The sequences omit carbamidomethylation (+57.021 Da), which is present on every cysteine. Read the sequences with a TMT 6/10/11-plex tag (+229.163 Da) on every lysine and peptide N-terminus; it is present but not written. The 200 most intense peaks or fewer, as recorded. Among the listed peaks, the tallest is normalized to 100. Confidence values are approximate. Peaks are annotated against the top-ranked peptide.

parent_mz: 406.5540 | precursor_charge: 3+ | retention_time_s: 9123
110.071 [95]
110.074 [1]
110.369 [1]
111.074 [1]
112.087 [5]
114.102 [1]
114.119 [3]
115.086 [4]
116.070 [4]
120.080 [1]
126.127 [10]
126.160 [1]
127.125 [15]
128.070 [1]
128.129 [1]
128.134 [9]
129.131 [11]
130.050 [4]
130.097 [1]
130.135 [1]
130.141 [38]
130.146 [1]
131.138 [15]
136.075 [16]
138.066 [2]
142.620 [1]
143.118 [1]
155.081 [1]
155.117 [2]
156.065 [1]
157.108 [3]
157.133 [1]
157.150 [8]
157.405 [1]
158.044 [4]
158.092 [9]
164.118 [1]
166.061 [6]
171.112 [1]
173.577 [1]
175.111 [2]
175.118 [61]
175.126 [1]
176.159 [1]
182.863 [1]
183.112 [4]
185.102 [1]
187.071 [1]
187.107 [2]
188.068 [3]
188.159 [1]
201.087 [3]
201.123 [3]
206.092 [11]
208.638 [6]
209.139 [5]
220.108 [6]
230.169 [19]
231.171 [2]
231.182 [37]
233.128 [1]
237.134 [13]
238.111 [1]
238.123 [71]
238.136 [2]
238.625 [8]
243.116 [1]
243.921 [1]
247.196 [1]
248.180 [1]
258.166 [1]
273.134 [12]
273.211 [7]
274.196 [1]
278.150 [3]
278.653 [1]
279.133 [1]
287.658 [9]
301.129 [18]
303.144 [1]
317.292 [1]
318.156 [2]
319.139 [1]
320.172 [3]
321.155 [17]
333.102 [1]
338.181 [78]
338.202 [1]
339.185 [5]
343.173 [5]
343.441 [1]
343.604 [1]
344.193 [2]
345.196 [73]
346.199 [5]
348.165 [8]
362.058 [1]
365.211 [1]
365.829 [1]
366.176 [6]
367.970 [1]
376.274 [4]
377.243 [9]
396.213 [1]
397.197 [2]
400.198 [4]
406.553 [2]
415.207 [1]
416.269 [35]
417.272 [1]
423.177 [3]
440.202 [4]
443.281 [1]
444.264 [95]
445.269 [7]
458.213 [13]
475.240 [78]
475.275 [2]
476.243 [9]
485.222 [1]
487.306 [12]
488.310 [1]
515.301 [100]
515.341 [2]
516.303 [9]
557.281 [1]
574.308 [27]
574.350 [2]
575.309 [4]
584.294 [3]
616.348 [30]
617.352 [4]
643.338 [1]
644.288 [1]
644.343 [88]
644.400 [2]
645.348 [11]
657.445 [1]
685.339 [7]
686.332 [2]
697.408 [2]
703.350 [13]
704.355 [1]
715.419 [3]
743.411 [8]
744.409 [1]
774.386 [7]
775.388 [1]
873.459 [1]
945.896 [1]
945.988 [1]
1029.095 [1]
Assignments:
515.301  b3
110.071  H immonium
444.264  b2
644.343  b4
338.181  y2
475.240  y3
345.196  b1
238.123  y3^2+
175.118  y1
130.141  reporter ion
416.269  a2
616.348  a4
574.308  y4
230.169  intact tag
301.129  int. HY
321.155  y2-17
136.075  Y immonium
131.138  reporter ion
127.125  reporter ion
458.213  y3-17
237.134  int. VH
703.350  y5
487.306  a3
273.134  int. HY-28
645.348  b4 M+1
129.131  reporter ion
126.127  reporter ion
158.092  y1-17
128.134  reporter ion
516.303  b3 M+1
476.243  y3 M+1
287.658  y4^2+
238.625  y3^2+ M+1
743.411  b5
348.165  int. EVH-18
445.269  b2 M+1
685.339  y5-18
774.386  y6
366.176  int. EVH
339.185  y2 M+1
343.173  y5-18^2+
112.087  R-17 immonium
346.199  b1 M+1
209.139  int. VH-28
617.352  a4 M+1
400.198  int. VHY
575.309  y4 M+1
157.108  y1-18
715.419  a5
201.087  int. AE
320.172  y2-18
231.171  intact tag M+1
238.136  int. VH M+1
406.553  prec^3+
130.146  reporter ion
704.355  y5 M+1
557.281  y4-17
417.272  a2 M+1
488.310  a3 M+1
873.459  y7
775.388  y6 M+1
744.409  b5 M+1
143.118  int. VA-28
128.129  reporter ion
111.074  H immonium M+1
171.112  int. VA
130.135  reporter ion
Best match: DVAEVHYR
Confidence in the match: high
Modified residues: only the fixed ones
Elemental formula: C51[13C]4H85N14[15N]O16
Precursor error: -0.1 ppm
Share of listed intensity explained: 85%
Bond coverage: 7 of 7
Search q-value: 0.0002
Observed mass: 1216.640 Da
Order taken from the database: none

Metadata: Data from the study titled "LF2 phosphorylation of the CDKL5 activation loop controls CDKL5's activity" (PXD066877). The sample was obtained from Chlamydomonas reinhardtii. The study asks how the kinase CDKL5 (LF5) is activated by LF2 and how its loss changes cilia in Chlamydomonas. Purified flagella from wild type and lf5 mutant cells, along with CDKL5 mutant and rescued strains, were compared by TMT-labelled proteomics and phosphoproteomics. Each run holds a TMT mix of several strains. Recorded for this sample: method: TMT 6-plex, Q Exactive Plus. Enzyme: trypsin. Peptide fragmentation: HCD.